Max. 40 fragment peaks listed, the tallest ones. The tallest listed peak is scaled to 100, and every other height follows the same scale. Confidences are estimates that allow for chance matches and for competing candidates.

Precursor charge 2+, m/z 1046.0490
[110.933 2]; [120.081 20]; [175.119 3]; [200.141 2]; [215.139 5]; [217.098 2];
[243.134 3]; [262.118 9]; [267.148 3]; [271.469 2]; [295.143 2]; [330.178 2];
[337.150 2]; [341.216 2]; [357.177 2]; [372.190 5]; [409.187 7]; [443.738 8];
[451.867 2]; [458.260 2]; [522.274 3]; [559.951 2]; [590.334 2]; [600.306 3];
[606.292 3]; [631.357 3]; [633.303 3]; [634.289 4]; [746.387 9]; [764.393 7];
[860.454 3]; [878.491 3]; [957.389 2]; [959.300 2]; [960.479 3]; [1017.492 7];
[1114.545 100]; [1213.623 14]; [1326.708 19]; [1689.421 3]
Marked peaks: [(175.119, "y1"), (631.357, "y5"), (960.479, "y8"), (1017.492, "y9"), (1114.545, "y10"), (1213.623, "y11"), (1326.708, "y12"), (243.134, "b2"), (764.393, "b6"), (372.190, "b3-H2O"), (633.303, "b5-H2O"), (634.289, "b5-NH3"), (746.387, "b6-H2O"), (860.454, "b7-NH3"), (215.139, "a2"), (262.118, "int FN"), (267.148, "int FF-CO"), (295.143, "int FF"), (341.216, "int NIL"), (409.187, "int FFN"), (522.274, "int IFFN"), (120.081, "imm(F)")]
Sequence: EIFFNILVPGAEEAQKER at M+1
Confidence: highly likely
Competing matches: none close
Modified residues: none | Monoisotopic mass: 2089.0844 Da | Matched intensity: 83% | Source protein: Protein OS-9 (OS9, Q13438) | Measured neutral mass: 2090.083 Da (M+1 peak) | Order not fixed by the main ion series: E1-I2, F3-I6, A11-E13, A14-E17

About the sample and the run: The material is from Homo sapiens. Digestion of the proteins employed trypsin. The method of fragmentation was HCD.